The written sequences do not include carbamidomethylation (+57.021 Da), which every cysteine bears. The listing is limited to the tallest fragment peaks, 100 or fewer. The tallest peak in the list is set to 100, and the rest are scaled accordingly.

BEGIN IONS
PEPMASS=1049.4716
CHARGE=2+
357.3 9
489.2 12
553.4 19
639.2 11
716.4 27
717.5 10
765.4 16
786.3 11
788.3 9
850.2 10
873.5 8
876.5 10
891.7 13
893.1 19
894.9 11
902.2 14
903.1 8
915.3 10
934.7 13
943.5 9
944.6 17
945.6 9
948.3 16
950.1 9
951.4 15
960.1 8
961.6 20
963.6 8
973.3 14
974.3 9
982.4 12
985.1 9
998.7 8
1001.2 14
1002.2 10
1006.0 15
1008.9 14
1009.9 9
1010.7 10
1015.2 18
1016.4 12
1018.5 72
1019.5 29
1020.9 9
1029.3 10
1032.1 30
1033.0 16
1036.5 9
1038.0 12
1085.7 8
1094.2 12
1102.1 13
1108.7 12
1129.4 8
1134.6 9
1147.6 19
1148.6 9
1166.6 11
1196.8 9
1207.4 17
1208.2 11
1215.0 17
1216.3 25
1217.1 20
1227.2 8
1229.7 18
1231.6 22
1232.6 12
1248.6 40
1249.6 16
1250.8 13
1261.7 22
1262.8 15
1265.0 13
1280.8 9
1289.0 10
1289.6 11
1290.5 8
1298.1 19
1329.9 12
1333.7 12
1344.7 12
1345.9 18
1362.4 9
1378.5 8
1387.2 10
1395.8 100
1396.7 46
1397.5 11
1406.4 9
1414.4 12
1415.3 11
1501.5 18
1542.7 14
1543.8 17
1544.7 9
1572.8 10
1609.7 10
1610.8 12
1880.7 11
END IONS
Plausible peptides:
* GM(ox)FGFFFTEGPVNNFGDAK: 99%
Backbone bonds with an ion: 8 of 18; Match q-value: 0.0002; Protein match: glutamate-1-semialdehyde 2,1-aminomutase (KP509_01G045800, A0A8T2VKA4); Protein positions: 420-438; Protein's organism: Ceratopteris richardii; Order not fixed by the main ion series: G1-F5, P11-V12, N13-D17, A18-K19
Fragment matches:
| m/z | ion |
|---|---|
| 765.4 | y7 |
| 961.6 | y9 |
| 1018.5 | y10 |
| 1147.6 | y11 |
| 1248.6 | y12 |
| 1395.8 | y13 |
| 1542.7 | y14 |
| 951.4 | b8 |
| 1333.7 | b12 |
| 1880.7 | b17 |
| 1231.6 | y12-NH3 |
| 1378.5 | y13-NH3 |
| 1019.5 | y10 isotope |
| 1148.6 | y11 isotope |
| 1232.6 | y12-NH3 isotope |
| 1249.6 | y12 isotope |
| 1396.7 | y13 isotope |

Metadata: The sample is from Ceratopteris richardii. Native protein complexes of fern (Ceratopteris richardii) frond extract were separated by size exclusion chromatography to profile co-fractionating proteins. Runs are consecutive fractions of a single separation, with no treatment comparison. Experimental condition: run type: fraction series; material: frond extract; extract: native extract, size exclusion chromatography. Cleavage enzyme: trypsin. Mass spectrometer: Orbitrap Fusion. Fragment tolerance: 0.5 m/z.